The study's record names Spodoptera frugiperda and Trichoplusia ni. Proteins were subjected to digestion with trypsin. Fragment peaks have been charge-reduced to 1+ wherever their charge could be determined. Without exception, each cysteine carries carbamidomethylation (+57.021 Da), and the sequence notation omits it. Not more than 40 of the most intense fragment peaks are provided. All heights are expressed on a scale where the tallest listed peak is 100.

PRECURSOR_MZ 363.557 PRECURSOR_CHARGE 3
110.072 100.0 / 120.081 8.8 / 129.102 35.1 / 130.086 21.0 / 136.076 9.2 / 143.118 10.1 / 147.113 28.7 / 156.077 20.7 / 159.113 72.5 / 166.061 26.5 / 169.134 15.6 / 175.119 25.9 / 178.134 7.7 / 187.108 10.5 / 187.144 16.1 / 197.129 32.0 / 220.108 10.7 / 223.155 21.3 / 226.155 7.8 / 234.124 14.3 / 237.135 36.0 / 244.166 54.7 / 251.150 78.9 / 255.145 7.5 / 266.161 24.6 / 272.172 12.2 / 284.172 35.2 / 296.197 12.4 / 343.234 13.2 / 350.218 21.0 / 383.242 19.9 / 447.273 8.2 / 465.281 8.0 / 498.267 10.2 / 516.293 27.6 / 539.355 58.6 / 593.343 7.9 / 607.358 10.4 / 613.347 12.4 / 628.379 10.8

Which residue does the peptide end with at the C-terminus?
K, that is, lysine.

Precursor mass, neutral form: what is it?
Evaluating 3 × (m/z − 1.00728) gives 1087.649 Da.

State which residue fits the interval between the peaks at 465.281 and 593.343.
Difference 128.062, in line with glutamine (Q) (residue mass 128.059).

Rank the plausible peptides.
#1 LHLTQIVHK (confident, 99%)

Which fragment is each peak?
110.07 immonium H | 129.10 y1-H2O | 130.09 y1-NH3 | 147.11 y1 | 223.16 a2 | 251.15 b2 | 266.16 y2-H2O | 284.17 y2 | 350.22 int IVH | 383.24 y3 | 447.27 b4-H2O | 465.28 b4 | 593.34 b5 | 607.36 y5-NH3